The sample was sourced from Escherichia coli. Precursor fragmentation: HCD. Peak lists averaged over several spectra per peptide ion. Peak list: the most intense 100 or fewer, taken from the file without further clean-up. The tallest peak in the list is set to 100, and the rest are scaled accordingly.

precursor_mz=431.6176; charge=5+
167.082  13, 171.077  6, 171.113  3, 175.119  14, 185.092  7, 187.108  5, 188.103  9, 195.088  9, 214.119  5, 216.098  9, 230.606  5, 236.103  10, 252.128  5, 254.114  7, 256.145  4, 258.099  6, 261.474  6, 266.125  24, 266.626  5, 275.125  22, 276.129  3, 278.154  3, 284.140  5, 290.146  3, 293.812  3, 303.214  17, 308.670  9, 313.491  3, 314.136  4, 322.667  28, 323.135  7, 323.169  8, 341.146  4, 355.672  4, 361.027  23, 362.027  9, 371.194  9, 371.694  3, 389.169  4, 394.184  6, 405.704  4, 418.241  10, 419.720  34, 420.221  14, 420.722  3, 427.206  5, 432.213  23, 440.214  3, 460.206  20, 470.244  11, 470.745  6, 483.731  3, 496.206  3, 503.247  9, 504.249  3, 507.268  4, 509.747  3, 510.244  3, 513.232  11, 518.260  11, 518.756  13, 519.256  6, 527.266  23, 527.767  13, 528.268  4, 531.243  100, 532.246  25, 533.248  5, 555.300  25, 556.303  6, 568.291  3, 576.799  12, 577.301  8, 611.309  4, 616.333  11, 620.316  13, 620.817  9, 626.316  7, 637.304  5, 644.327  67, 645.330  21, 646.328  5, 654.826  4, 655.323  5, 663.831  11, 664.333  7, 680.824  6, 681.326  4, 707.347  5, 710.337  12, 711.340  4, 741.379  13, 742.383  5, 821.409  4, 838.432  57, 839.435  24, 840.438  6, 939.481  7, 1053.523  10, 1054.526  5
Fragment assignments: {"303.214": "y2 +RK", "418.241": "y3 +D", "555.300": "y4 +H", "278.154": "y4^2", "838.432": "y6 +PW", "419.720": "y6^2", "939.481": "y7 +T", "470.244": "y7^2", "1053.523": "y8 +N", "527.266": "y8^2", "576.799": "y9^2 +V", "620.316": "y10^2 +S", "663.831": "y11^2 +S", "275.125": "b2 +HH", "389.169": "b4 +GG", "195.088": "b4^2", "460.206": "b5 +A", "230.606": "b5^2", "531.243": "b6 +A", "266.125": "b6^2", "644.327": "b7 +L", "322.667": "b7^2", "741.379": "b8 +P", "371.194": "b8^2", "707.347": "b15^2", "821.409": "y6-NH3", "518.260": "y8-H2O^2", "518.756": "y8-NH3^2", "568.291": "y9-NH3^2", "611.309": "y10-H2O^2", "654.826": "y11-H2O^2", "655.323": "y11-NH3^2", "314.136": "b3-H2O", "513.232": "b6-H2O", "626.316": "b7-H2O", "405.704": "b9-H2O^2", "432.213": "a5", "503.247": "a6", "616.333": "a7", "167.082": "internal PS-H2O", "185.092": "internal PS", "187.108": "internal SV", "188.103": "internal NT-CO", "214.119": "internal VN", "216.098": "internal NT", "256.145": "internal PW-CO", "284.140": "internal PW", "266.626": "b6^2 isotope", "276.129": "b2 isotope", "323.169": "b7^2 isotope", "371.694": "b8^2 isotope", "420.221": "y6^2 isotope", "420.722": "y6^2 2nd isotope", "470.745": "y7^2 isotope", "504.249": "a6 isotope", "519.256": "y8-NH3^2 isotope", "527.767": "y8^2 isotope", "528.268": "y8^2 2nd isotope", "532.246": "b6 isotope", "533.248": "b6 2nd isotope", "556.303": "y4 isotope", "577.301": "y9^2 isotope", "620.817": "y10^2 isotope", "645.330": "b7 isotope", "646.328": "b7 2nd isotope", "664.333": "y11^2 isotope", "742.383": "b8 isotope", "839.435": "y6 isotope", "840.438": "y6 2nd isotope", "1054.526": "y8 isotope"}
Candidates, best first:
  HHGGAALPSSSVNTPWHDRK [99%]
Modified residues: none
Molecular formula: C93H140N32O28
Theoretical neutral mass: 2153.0515 Da
Bond coverage: 16 of 19
Order taken from the database: R19-K20